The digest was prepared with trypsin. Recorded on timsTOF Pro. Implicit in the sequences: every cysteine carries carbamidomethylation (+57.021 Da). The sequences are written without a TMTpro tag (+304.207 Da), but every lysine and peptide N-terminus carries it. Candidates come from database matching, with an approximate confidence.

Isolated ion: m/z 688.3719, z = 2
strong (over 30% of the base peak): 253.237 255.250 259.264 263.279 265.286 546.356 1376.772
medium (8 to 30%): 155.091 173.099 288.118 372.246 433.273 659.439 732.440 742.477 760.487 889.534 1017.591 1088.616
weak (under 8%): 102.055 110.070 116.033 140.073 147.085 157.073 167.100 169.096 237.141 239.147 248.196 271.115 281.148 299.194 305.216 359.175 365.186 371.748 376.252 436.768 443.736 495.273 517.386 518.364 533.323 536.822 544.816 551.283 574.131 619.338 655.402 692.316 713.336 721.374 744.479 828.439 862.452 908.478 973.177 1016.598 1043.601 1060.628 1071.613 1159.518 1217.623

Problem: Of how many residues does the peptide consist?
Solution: Length: 11 residues.

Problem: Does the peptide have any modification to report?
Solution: Nope.

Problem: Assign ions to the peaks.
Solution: 288.118 = y3, 376.252 = b1, 433.273 = b2, 546.356 = b3, 659.439 = b4, 760.487 = b5, 889.534 = b6, 1017.591 = b7, 1088.616 = b8, 116.033 = y1-18, 742.477 = b5-18, 518.364 = a3, 1060.628 = a8, 102.055 = imm E, 305.216 = tag ion

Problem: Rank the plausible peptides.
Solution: AGLLTEQAPGD
Assignment confidence: secure, 99%

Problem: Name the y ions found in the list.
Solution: y3.

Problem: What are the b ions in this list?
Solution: b1, b2, b3, b4, b5, b6, b7 and b8.

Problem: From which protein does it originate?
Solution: Vacuolar protein sorting-associated protein 33B (Vps33b, A0A9J7JHU1), residues 440 to 450; the same sequence is also encoded elsewhere (other genes: 1).